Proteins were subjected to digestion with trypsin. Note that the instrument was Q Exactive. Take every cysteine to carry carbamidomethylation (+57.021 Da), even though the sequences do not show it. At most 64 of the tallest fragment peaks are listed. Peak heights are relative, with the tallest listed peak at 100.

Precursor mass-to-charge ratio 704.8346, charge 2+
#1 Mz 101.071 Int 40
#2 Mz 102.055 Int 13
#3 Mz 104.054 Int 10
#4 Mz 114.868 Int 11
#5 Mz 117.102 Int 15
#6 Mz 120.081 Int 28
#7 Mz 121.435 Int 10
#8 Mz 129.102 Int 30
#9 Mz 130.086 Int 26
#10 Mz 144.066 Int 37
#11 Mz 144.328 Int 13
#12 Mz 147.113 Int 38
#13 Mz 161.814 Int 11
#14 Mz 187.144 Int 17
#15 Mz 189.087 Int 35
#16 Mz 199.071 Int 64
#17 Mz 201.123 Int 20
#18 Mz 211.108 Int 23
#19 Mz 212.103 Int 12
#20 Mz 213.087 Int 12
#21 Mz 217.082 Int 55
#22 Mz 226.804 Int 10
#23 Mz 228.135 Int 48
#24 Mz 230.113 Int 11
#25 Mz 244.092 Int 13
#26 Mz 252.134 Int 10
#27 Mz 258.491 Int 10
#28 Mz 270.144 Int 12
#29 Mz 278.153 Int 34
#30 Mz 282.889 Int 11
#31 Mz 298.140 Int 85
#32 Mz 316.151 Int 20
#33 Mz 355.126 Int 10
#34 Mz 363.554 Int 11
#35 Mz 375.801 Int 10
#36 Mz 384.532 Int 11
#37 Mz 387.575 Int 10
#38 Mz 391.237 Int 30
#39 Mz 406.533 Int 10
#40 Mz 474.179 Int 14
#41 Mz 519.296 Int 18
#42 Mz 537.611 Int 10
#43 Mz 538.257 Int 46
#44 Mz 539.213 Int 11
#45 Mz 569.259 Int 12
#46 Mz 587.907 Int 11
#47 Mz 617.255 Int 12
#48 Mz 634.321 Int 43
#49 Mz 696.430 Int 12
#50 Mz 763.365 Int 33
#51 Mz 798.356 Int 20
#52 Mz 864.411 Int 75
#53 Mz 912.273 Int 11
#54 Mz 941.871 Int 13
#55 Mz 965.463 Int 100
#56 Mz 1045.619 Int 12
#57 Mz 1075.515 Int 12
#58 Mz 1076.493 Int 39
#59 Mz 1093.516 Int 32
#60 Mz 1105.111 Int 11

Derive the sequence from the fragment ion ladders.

The precursor is at m/z 704.8346, its charge is 2+, and its neutral mass is 1407.655 Da.

Here is the y series, read from the C-terminus and starting from water plus a proton (19.018):
y1 147.113: +128.095 = K
y2 278.153: +131.040 = M
y3 391.237: +113.084 = L/I
y4 519.296: +128.059 = Q
y5 634.321: +115.025 = D
y6 763.365: +129.044 = E
y7 864.411: +101.046 = T
y8 965.463: +101.052 = T
y9 1093.516: +128.053 = Q
Whole peptide (MH+) minus the last y ion: 315.15 = a stretch of undetermined residues

b-ion ladder, read starting at the N-terminus, from a single proton (1.007):
b2 217.082: +216.075 = a gap that could be D + T, or E + S
b3 316.151: +99.069 = V

From these steps alone: [216.075 Da]VQTTEDQLMK. Each L may be isoleucine.

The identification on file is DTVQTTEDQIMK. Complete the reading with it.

216.075 Da is DT, whose residues add up to 216.075.
Whole peptide: calculated 1407.655 Da, measured 1407.655.

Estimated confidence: 99%
Peak annotations:
m/z 101.071: imm Q
m/z 102.055: imm E
m/z 104.054: imm M
m/z 129.102: y1-18
m/z 130.086: y1-17
m/z 147.113: y1
m/z 189.087: a2
m/z 199.071: b2-18
m/z 201.123: TV internal
m/z 212.103: QT-18 internal
m/z 217.082: b2
m/z 228.135: VQ internal
m/z 230.113: QT internal
m/z 244.092: DQ internal
m/z 278.153: y2
m/z 298.140: b3-18
m/z 316.151: b3
m/z 391.237: y3
m/z 474.179: TEDQ internal
m/z 519.296: y4
m/z 538.257: y9-18^2
m/z 634.321: y5
m/z 763.365: y6
m/z 864.411: y7
m/z 965.463: y8
m/z 1075.515: y9-18
m/z 1076.493: y9-17
m/z 1093.516: y9